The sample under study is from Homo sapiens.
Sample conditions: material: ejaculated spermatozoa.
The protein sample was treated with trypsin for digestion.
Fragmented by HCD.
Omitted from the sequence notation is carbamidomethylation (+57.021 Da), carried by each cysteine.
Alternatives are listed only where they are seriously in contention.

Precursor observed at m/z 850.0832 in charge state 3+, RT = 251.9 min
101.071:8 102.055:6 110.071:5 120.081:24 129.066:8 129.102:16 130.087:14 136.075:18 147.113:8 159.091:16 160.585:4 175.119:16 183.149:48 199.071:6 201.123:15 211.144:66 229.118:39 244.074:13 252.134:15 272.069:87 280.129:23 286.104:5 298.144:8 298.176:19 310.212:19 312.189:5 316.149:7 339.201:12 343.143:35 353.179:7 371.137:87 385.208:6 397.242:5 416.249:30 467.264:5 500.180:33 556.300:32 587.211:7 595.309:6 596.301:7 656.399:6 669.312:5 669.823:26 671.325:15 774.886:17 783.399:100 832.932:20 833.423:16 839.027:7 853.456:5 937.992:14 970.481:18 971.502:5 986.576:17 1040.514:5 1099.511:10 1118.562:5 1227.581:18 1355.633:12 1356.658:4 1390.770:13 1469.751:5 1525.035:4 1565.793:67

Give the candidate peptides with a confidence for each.
[-17.0265]-QCVESSPLVPIQQEWLDHMLR
Match confidence: 0.99

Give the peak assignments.
- imm Q, 101.07
- imm E, 102.06
- imm H, 110.07
- imm W, 159.09
- y1, 175.12
- internal-PL-CO, 183.15
- internal-VE-CO, 201.12
- internal-PL, 211.14
- internal-VE, 229.12
- a2, 244.07
- b2, 272.07
- internal-SPL, 298.18
- internal-PLV, 310.21
- internal-VES, 316.15
- internal-PIQ, 339.20
- a3, 343.14
- b3, 371.14
- internal-SSPL, 385.21
- internal-SPLV, 397.24
- b4, 500.18
- y4, 556.30
- b5, 587.21
- internal-PIQQE, 596.30
- y10-H2O(2+), 669.31
- y10-NH3(2+), 669.82
- y5, 671.33
- y12-NH3(2+), 774.89
- y12(2+), 783.40
- y13(2+), 832.93
- y15(2+), 937.99
- y7, 970.48
- y9, 1227.58
- y10, 1355.63
- y12, 1565.79

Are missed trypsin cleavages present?
No, none.

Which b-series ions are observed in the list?
b2, b3, b4 and b5.

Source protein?
Dynein axonemal heavy chain 12 (DNAH12, Q6ZR08), residues 101 to 121.